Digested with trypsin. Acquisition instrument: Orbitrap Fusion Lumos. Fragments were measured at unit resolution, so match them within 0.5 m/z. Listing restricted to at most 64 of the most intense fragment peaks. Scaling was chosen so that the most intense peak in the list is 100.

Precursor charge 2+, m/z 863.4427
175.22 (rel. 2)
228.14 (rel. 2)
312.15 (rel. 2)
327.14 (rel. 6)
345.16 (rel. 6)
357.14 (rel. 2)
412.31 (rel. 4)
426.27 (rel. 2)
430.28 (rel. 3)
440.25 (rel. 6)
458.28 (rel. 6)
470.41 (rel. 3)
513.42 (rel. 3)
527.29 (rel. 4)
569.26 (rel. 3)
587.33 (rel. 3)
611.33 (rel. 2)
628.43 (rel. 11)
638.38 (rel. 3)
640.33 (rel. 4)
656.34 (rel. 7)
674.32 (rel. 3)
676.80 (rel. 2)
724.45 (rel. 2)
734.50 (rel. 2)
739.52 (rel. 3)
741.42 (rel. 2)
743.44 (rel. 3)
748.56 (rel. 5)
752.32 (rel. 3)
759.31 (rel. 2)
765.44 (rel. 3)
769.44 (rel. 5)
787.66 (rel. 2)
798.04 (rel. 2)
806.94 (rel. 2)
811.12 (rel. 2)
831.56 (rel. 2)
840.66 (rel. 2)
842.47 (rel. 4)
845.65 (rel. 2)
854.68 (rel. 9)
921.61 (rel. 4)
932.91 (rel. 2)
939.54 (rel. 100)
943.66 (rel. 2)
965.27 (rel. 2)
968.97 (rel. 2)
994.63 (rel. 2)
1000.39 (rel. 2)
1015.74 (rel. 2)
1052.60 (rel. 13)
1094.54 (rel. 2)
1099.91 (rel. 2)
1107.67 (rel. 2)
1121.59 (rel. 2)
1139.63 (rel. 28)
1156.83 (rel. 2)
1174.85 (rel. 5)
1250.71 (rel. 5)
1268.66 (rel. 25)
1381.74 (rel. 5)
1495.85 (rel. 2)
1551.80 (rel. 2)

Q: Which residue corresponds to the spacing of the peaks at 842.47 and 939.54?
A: The gap amounts to 97.07; the matching residue is proline (P) at residue mass 97.05.

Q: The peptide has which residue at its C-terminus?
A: Arginine, symbol R.

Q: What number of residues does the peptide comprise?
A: Residue count: 15.

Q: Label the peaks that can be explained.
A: 175.22: y1, 527.29: y4, 628.43: y5, 743.44: y6, 842.47: y7, 939.54: y8, 470.41: y8^2, 1052.60: y9, 1139.63: y10, 1268.66: y11, 1381.74: y12, 748.56: y13^2, 345.16: b3, 458.28: b4, 587.33: b5, 674.32: b6, 1551.80: b14, 921.61: y8-H2O, 1121.59: y10-H2O, 1250.71: y11-H2O, 739.52: y13-H2O^2, 327.14: b3-H2O, 440.25: b4-H2O, 569.26: b5-H2O, 656.34: b6-H2O, 769.44: b7-H2O, 430.28: a4, 759.31: a7, 854.68: prec-H2O^2

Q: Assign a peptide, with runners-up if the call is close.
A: ETNLESIPVDTHSKR [0.99]

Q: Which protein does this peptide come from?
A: Vimentin (VIM, A0A6J0UNM8), residues 424 to 438.

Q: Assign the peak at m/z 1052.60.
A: The signal at m/z 1052.60 corresponds to y9, namely the last 9 residues (IPVDTHSKR), charge 1+.

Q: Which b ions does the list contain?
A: b3, b4, b5, b6 and b14.